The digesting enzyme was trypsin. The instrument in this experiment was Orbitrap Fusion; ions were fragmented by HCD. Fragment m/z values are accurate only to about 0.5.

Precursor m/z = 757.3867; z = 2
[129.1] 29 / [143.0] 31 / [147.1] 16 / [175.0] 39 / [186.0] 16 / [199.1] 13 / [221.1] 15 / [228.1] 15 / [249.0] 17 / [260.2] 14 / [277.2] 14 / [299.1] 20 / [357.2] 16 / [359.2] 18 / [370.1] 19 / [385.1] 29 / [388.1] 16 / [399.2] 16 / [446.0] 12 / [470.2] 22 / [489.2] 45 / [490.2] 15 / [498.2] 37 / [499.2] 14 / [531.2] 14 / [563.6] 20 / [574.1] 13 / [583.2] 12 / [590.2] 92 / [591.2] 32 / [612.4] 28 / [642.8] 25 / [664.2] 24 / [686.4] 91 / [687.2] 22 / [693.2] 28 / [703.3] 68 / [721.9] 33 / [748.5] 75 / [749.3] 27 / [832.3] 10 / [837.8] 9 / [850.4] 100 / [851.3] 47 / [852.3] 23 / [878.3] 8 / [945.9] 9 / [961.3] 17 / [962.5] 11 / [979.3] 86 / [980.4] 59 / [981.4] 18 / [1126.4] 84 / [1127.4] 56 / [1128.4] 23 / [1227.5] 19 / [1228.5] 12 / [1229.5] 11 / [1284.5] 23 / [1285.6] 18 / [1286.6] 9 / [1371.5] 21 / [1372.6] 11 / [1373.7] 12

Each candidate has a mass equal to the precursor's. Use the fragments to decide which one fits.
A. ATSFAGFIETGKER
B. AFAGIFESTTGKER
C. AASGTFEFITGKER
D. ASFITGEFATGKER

AASGTFEFITGKER, listed as C.

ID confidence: 99%
Labelled peaks: 143.0 b2; 175.0 y1; 370.1 b5-H2O; 388.1 b5; 489.2 y4; 590.2 y5; 591.2 y5 iso1; 642.8 y11(2+); 664.2 b7; 686.4 y12(2+); 703.3 y6; 721.9 y13(2+); 748.5 p-H2O(2+); 850.4 y7; 851.3 y7 iso1; 979.3 y8; 980.4 y8 iso1; 1126.4 y9; 1127.4 y9 iso1; 1227.5 y10; 1228.5 y10 iso1; 1284.5 y11; 1285.6 y11 iso1; 1371.5 y12; 1372.6 y12 iso1